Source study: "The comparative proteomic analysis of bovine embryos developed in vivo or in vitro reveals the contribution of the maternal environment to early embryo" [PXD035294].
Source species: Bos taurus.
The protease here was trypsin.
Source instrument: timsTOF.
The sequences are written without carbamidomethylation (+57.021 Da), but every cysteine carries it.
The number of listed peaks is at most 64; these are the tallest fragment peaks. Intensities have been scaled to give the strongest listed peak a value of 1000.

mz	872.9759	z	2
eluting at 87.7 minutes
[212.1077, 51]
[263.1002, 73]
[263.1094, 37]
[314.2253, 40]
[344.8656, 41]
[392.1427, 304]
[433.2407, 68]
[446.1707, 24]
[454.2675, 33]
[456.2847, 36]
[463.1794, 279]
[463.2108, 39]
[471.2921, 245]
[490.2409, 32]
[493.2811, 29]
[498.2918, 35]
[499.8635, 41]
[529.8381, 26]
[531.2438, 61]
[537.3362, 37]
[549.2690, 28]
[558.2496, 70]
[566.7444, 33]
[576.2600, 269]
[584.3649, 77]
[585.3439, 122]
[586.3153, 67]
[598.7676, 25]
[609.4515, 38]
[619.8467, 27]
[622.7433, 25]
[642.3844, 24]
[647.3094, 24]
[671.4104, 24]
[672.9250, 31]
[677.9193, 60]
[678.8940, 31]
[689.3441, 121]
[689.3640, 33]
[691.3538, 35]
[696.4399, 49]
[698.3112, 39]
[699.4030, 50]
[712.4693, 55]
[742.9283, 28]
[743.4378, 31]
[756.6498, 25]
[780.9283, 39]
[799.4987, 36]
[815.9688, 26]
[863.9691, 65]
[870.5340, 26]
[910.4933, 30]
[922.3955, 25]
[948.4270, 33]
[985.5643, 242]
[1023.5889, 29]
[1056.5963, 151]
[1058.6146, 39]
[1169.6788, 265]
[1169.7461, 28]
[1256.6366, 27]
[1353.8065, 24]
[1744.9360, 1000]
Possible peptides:
* DFEALLADASKLPNLK: high
Mods: none; Formula: C79H129N19O25; Calculated mass: 1743.9407 Da; Error: -2.0 ppm; Matched intensity: 69%; Bonds covered: 11 of 15; Protein match: Poly [ADP-ribose] polymerase (PARP16, A0A3Q1M0E5); Protein's organism: Bos taurus; Precursor neutral mass: 1743.937 Da
Ion assignments: 1744.9360 = precursor, 392.1427 = b3, 463.1794 = b4, 576.2600 = b5, 1169.6788 = y11, 471.2921 = y4, 985.5643 = y9, 1056.5963 = y10, 585.3439 = y11^2, 689.3441 = b6, 584.3649 = y5, 263.1002 = b2, 558.2496 = b5-H2O, 863.9691 = precursor-H2O^2, 712.4693 = y6, 799.4987 = y7, 454.2675 = y4-NH3, 493.2811 = y9^2, 1256.6366 = b12-H2O, 870.5340 = y8, 1353.8065 = y13